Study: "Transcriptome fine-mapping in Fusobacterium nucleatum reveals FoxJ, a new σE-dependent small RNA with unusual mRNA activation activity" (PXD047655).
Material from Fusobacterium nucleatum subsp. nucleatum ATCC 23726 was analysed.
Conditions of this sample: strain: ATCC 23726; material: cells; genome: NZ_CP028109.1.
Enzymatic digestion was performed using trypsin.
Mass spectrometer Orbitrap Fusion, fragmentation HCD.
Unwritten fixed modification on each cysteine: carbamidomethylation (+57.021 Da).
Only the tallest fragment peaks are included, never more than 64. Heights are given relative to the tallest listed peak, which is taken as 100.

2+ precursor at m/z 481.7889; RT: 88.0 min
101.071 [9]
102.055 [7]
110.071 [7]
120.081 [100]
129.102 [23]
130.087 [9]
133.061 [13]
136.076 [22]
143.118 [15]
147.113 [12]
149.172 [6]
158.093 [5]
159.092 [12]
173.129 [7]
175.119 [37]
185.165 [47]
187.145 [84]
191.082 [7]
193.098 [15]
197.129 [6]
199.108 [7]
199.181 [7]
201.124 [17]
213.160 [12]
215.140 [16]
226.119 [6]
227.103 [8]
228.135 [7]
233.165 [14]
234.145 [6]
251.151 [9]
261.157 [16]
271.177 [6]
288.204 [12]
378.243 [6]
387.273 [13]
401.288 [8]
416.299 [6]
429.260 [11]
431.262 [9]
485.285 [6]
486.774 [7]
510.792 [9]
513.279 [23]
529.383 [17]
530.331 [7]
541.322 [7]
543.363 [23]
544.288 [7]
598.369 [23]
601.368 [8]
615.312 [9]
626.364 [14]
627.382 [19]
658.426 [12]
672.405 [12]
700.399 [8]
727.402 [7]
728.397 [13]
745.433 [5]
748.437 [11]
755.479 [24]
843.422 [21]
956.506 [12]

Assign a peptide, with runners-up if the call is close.
TLFGLGLNK (99%)

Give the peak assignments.
120.08 Imm-F
187.15 a2
129.10 y1-H2O
261.16 y2
215.14 b2
147.11 y1
748.44 y7
130.09 y1-NH3
431.26 y4
601.37 y6
228.14 int. GLG
197.13 b2-H2O
Probably mixed in: IVISLREEIDPELIRK (4+, m/z 481.54): b2 213.16, y3 416.30, y4 529.38, y5 658.43, y6 755.48